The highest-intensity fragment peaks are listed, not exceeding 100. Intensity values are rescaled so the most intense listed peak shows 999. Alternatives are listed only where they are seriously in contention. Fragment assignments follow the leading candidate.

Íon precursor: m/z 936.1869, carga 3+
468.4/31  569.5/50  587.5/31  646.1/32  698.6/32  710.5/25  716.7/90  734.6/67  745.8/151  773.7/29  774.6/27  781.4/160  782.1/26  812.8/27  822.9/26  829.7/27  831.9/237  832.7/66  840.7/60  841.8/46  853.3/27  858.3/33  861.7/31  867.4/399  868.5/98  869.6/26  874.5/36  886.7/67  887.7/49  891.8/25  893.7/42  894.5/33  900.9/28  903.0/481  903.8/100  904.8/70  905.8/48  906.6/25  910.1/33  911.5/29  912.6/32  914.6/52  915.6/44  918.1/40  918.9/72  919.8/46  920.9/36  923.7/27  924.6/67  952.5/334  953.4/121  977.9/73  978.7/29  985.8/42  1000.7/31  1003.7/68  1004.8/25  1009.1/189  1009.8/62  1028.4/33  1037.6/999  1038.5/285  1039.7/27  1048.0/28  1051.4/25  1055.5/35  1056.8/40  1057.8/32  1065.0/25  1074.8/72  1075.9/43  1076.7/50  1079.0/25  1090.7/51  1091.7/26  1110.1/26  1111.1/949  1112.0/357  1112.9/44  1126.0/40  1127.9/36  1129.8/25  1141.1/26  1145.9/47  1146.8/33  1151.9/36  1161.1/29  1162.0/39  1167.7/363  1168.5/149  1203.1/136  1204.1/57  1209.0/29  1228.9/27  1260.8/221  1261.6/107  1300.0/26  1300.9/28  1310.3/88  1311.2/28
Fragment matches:
y(7) 840.7
y(8) +H 977.9
y(13)(2+) 745.8
y(14)(2+) +A 781.4
y(15)(2+) +T 831.9
y(16)(2+) +A 867.4
y(18)(2+) +VA 952.5
y(20)(2+) +GI 1037.6
y(23)(2+) +ALF 1203.1
b(6) 587.5
b(7) +F 734.6
b(10) +GIV 1003.7
b(11) +A 1074.8
b(12) +A 1145.9
b(7)-H2O 716.7
y(17)(2+) or y(26)(3+) 903.0
y(8) M+1 978.7
b(10) M+1 1004.8
b(11) M+1 1075.9
b(12) M+1 1146.8
Potential peptides:
  TSVDALFGIVAATAAQTLVHPLEVVQR (prob. 99%)
PTMs: none
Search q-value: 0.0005
Measured neutral mass: 2805.539 Da
Stretches of unproven order: T1-D4, A5-L6, G8-I9, A15-V19, P21-R27

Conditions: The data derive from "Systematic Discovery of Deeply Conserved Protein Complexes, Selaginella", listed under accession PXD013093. The sample analysed here came from Selaginella moellendorffii. Recorded for this sample: run type: fraction series; material: green tissue; extract: native protein extract, size exclusion chromatography; fraction: SEC fraction 23. enzyme=trypsin. Mass spectrometer: Orbitrap Fusion Lumos. Fragment tolerance: 0.5 m/z.